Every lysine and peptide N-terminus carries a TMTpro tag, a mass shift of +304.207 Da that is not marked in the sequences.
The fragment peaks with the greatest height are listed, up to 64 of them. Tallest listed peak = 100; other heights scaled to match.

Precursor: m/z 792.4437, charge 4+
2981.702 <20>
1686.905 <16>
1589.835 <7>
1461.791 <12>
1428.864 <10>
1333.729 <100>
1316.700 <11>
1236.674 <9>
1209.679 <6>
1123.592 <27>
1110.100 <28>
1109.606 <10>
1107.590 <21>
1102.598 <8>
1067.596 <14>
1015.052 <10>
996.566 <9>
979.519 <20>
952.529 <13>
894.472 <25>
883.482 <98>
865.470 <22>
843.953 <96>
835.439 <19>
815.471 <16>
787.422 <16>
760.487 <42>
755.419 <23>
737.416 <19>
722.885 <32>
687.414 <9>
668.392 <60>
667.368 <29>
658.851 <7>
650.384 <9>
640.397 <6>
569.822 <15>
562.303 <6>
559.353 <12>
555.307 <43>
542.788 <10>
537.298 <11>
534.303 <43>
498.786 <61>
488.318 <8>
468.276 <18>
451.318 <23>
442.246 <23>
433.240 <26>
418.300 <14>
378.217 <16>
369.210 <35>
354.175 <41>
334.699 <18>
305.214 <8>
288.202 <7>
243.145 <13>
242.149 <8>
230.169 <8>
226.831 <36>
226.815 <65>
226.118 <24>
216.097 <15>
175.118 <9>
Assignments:
y1 175.118
SQ internal 216.097
PQ internal 226.118
QL internal 242.149
y2 288.202
cleaved tag 305.214
PQQ internal 354.175
GLTP internal 369.210
b1 468.276
y4 488.318
b2-H2O 537.298
b2 555.307
y5 559.353
y10^2 562.303
a3 640.397
b3-H2O 650.384
y12-NH3^2 658.851
y12^2 667.368
b3 668.392
y6 687.414
y13-NH3^2 722.885
b4-H2O 737.416
b4 755.419
y7 815.471
y15-NH3^2 835.439
y15^2 843.953
b5-H2O 865.470
b5 883.482
y16^2 894.472
y8 952.529
y18^2 979.519
b6 996.566
y19^2 1015.052
b7 1067.596
y10 1123.592
b9 1209.679
y11 1236.674
y12-NH3 1316.700
y12 1333.729
y13 1461.791
y14 1589.835
y15 1686.905
Top candidate: YSISQLAAAGLTPQQPLGNHQQASLLR
Posterior probability: 0.90
Modified residues: only the fixed ones
Elemental formula: C133[13C]7H229N39[15N]2O42
Share of listed intensity explained: 65%
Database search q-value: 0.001
Observed mass: 3165.746 Da
Residues whose order the peaks leave open: G10-L11, G18-N19, S24-L25

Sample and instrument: Digested with trypsin. The mass spectrometer used for acquisition was Orbitrap Fusion Lumos.